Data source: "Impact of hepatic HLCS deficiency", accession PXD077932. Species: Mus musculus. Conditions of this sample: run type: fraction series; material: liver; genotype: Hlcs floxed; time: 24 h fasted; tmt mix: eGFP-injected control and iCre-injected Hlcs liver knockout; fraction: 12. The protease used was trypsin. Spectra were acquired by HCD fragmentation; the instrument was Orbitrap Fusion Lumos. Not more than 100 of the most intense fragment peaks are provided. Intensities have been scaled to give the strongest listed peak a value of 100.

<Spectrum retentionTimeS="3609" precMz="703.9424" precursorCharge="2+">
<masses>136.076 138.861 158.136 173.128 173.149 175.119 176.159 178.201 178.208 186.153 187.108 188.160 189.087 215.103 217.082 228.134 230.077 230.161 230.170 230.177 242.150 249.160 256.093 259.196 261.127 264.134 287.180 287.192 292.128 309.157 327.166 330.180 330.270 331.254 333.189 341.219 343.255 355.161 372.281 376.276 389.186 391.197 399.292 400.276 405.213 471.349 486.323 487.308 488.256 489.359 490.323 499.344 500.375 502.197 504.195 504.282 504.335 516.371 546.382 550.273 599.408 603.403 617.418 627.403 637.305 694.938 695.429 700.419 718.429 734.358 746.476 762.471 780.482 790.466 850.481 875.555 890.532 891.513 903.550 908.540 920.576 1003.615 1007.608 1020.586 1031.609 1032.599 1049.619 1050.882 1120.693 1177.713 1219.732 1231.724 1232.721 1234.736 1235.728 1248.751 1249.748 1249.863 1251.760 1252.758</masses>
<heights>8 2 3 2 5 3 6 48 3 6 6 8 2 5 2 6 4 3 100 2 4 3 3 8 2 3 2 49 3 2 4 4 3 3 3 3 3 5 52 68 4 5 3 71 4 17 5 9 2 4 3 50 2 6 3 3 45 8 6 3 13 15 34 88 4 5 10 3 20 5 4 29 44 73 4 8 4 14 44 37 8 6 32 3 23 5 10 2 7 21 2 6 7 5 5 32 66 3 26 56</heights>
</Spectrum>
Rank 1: (tmt)-GIVQYLQK(tmt)
Estimated confidence: almost certain
Mods: a TMT 6/10/11-plex tag on the N-terminus and a TMT 6/10/11-plex tag on K8 | Elemental formula: C60[13C]8H113N13[15N]2O16 | Monoisotopic mass: 1405.8699 Da | Mass error: +0.3 ppm | Cleavages seen: 7 of 7 | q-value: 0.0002 | Residues the ladder does not order: none
Marked peaks: 376.276 [y1], 504.335 [y2], 617.418 [y3], 780.482 [y4], 908.540 [y5], 1007.608 [y6], 1120.693 [y7], 287.192 [b1], 400.276 [b2], 499.344 [b3], 627.403 [b4], 790.466 [b5], 903.550 [b6], 1031.609 [b7], 486.323 [y2-H2O], 487.308 [y2-NH3], 599.408 [y3-H2O], 762.471 [y4-H2O], 891.513 [y5-NH3], 259.196 [a1], 372.281 [a2], 471.349 [a3], 875.555 [a6], 1003.615 [a7], 694.938 [p-H2O 2+], 695.429 [p-NH3 2+], 228.134 [int. VQ], 242.150 [int. LQ], 264.134 [int. QY-CO], 292.128 [int. QY], 341.219 [int. IVQ], 391.197 [int. VQY], 405.213 [int. QYL], 504.282 [int. IVQY], 136.076 [Imm-Y], 230.170 [tag ion]